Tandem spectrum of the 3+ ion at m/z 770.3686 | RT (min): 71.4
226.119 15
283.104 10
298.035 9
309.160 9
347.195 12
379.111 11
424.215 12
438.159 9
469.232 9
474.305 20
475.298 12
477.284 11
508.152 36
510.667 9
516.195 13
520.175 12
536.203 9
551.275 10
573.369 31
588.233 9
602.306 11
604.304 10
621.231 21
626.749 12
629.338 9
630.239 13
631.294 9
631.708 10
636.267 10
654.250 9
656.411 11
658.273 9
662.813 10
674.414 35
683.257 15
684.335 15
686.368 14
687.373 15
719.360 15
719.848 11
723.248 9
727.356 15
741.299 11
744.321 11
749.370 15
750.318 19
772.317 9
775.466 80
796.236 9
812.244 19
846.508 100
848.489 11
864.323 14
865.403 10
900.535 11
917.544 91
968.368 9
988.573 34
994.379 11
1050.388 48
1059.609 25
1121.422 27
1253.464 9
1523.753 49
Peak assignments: 846.51 is y8; 917.54 is y9; 775.47 is y7; 1050.39 is b9; 508.15 is b4; 674.41 is y6; 988.57 is y10; 573.37 is y5; 1121.42 is b10; 1059.61 is y11; 621.23 is b5; 474.31 is y4; 864.32 is b7; 379.11 is b3; 656.41 is y6-H2O
Match: SC(+57.02)MEINEEGAEAAAATTVVISR
How sure: 0.99
Mods: carbamidomethylation on C2
Elemental formula: C93H157N27O37S2
Mass error: +7.1 ppm
Residues the ladder does not order: S1-M3, N6-E7, E8-G9, V19-R22

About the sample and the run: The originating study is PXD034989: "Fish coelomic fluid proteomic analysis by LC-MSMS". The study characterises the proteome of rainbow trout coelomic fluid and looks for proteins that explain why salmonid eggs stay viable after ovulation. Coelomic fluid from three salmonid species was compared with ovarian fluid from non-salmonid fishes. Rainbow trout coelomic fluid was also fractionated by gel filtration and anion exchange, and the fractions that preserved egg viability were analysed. Protease for the digest: trypsin. Data were collected on timsTOF Pro.